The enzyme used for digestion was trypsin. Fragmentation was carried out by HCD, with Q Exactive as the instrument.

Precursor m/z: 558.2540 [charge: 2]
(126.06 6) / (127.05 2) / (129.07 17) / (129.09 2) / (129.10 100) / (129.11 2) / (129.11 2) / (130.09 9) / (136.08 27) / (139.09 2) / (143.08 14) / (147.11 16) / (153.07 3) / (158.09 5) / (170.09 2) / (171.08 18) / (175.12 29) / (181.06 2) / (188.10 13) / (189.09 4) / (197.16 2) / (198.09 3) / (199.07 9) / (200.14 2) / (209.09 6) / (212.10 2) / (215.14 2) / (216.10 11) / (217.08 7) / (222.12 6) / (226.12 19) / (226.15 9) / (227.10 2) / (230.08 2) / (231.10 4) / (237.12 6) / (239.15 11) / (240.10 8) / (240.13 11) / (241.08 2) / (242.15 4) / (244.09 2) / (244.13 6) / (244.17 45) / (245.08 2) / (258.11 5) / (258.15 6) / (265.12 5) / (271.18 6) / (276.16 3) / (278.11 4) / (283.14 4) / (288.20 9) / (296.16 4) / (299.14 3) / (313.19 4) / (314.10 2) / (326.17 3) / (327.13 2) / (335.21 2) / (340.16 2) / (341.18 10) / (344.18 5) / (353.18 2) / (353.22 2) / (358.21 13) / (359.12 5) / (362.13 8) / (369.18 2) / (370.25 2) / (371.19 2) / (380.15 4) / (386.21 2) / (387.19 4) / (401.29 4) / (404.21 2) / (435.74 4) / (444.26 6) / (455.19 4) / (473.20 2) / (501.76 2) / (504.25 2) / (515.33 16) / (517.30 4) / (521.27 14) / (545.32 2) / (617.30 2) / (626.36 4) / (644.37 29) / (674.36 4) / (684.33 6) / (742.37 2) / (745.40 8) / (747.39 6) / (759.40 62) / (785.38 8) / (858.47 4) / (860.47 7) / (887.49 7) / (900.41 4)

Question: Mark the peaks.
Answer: 147.11 [y1], 244.17 [y2], 358.21 [y3], 521.27 [y4], 684.33 [y5], 785.38 [y6], 900.41 [y7], 216.10 [b2], 129.10 [y1-H2O], 130.09 [y1-NH3], 226.15 [y2-H2O], 341.18 [y3-NH3], 504.25 [y4-NH3], 198.09 [b2-H2O], 199.07 [b2-NH3], 314.10 [b3-NH3], 188.10 [a2], 362.13 [internal-DTY-H2O], 380.15 [internal-DTY], 136.08 [immonium Y]

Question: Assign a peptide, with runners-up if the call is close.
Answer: NTDTYYNPK 0.99
Probable co-eluting peptide: QKLTELQEK, charge 2, m/z 558.82; its peaks: 276.16 [y2], 370.25 [b3], 404.21 [y3], 517.30 [y4], 747.39 [y6], 860.47 [y7]